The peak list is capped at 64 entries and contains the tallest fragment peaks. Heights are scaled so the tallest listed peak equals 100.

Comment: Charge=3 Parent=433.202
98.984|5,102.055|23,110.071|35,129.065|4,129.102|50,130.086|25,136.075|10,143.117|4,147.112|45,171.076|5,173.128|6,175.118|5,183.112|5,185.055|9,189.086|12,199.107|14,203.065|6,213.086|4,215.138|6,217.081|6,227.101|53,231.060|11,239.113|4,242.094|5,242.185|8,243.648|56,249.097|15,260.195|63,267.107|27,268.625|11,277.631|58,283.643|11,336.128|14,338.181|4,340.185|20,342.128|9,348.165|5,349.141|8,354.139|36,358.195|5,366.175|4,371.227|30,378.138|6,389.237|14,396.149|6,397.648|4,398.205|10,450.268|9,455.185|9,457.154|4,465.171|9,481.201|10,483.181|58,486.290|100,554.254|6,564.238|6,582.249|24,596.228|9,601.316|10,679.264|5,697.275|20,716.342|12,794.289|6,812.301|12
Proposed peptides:
- SEHEVDDPELK - confident
Calculated mass: 1296.5834 Da | Cleavages seen: 9 of 10 | Measured neutral mass: 1296.584 Da | Residues the ladder does not order: S1-E2
Labelled peaks:
98.984|5 (unassigned),102.055|23 (imm E),110.071|35 (imm H),129.065|4 (unassigned),129.102|50 (y_1-H2O),130.086|25 (y_1-NH3),136.075|10 (unassigned),143.117|4 (unassigned),147.112|45 (y_1),171.076|5 (unassigned),173.128|6 (unassigned),175.118|5 (unassigned),183.112|5 (unassigned),185.055|9 (unassigned),189.086|12 (a_2),199.107|14 (int(PE-CO)),203.065|6 (int(DD-CO)),213.086|4 (int(DP)),215.138|6 (unassigned),217.081|6 (b_2),227.101|53 (int(PE)),231.060|11 (int(DD)),239.113|4 (int(EH-CO)),242.094|5 (b_4^2),242.185|8 (y_2-H2O),243.648|56 (y_4^2),249.097|15 (int(EH-H2O)),260.195|63 (y_2),267.107|27 (int(EH)),268.625|11 (unassigned),277.631|58 (unassigned),283.643|11 (unassigned),336.128|14 (b_3-H2O),338.181|4 (unassigned),340.185|20 (int(PEL)),342.128|9 (int(DPE)),348.165|5 (int(HEV-H2O)),349.141|8 (b_6^2),354.139|36 (b_3),358.195|5 (unassigned),366.175|4 (int(HEV)),371.227|30 (y_3-H2O),378.138|6 (int(EHE-H2O)),389.237|14 (y_3),396.149|6 (int(EHE)),397.648|4 (b_7-H2O^2),398.205|10 (unassigned),450.268|9 (unassigned),455.185|9 (b_8^2),457.154|4 (int(DDPE)),465.171|9 (b_4-H2O),481.201|10 (int(HEVD)),483.181|58 (b_4),486.290|100 (y_4),554.254|6 (a_5),564.238|6 (b_5-H2O),582.249|24 (b_5),596.228|9 (unassigned),601.316|10 (y_5),679.264|5 (b_6-H2O),697.275|20 (b_6),716.342|12 (y_6),794.289|6 (b_7-H2O),812.301|12 (b_7)

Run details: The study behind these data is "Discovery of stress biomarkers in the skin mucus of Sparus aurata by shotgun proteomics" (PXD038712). The sample was sourced from Sparus aurata. Recorded for this sample: material: skin mucus; treatment: hypoxia. Digestion protease: trypsin. Mass spectrometer: Q Exactive.